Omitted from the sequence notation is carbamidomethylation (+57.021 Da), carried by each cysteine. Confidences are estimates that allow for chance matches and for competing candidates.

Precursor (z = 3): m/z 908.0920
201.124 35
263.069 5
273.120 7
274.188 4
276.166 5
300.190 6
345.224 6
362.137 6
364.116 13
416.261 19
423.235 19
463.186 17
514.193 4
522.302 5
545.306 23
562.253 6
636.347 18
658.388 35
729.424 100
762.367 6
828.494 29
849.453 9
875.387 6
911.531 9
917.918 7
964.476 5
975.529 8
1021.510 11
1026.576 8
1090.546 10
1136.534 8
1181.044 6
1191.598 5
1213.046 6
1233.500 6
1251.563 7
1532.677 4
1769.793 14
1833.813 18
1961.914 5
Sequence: GSQIGLNAIDAEDSTDNGDNVNVFTR
Assignment confidence: 0.90
Other candidates: -
PTMs: none | Mass error: +2.3 ppm | Explained intensity: 15% | Bonds covered: 8 of 25 | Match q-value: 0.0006 | From protein: Amidohydrolase-related domain-containing protein (SMACR_09539, A0A8S9A0V4) | Precursor neutral mass: 2721.254 Da | Specificity: one end was not made by the enzyme | Order not shown by the fragments: G1-Q3, I4-N17, N20-V21, T25-R26
Annotated peaks: b3 at 273.120 | y2 at 276.166 | y3 at 423.235 | y4 at 522.302 | y5 at 636.347 | y7 at 849.453 | y8 at 964.476 | y9 at 1021.510

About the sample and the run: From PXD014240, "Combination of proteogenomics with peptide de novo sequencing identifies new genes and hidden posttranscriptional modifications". Sample source (organism): Sordaria macrospora. Mycelium ground in liquid nitrogen, buffer extraction, ethanol precipitation, trypsin or GluC digestion; fractionated peptides on Ultimate 3000 nanoLC with Q Exactive HF, or unfractionated on Orbitrap Fusion Lumos for label-free quantification and PRM; PEAKS searches. Sample conditions: strain: R19027 (wild type); genotype: wild type; genome: PRJNA391581; material: mycelium; time: 7 days; medium: BMM liquid medium; method: trypsin digestion, pH 8. The digestion used trypsin.